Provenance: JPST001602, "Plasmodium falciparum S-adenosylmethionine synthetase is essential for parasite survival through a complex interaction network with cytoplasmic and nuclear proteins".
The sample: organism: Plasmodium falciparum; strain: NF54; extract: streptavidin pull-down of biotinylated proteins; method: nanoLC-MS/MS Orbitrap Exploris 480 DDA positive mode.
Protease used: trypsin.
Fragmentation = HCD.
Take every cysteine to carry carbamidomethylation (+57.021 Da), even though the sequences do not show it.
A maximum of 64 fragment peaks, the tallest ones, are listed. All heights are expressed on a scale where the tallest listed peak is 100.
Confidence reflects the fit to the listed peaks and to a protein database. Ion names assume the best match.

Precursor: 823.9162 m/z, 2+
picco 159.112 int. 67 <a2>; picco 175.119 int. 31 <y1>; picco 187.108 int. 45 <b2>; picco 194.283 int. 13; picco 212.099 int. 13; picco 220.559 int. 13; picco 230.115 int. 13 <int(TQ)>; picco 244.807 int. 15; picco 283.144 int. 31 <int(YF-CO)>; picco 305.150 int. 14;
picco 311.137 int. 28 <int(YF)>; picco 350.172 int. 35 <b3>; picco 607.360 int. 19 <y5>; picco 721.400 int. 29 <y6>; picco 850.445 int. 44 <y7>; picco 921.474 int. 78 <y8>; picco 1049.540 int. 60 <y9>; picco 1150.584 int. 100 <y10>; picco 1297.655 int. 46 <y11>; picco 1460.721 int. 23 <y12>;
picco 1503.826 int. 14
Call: SVYFTQAENGLYVR
How sure: confident
Lower-ranked matches: none close
Modifications: none; Molecular formula: C75H111N19O23; Calculated monoisotopic mass: 1645.8100 Da; Precursor error: +4.7 ppm; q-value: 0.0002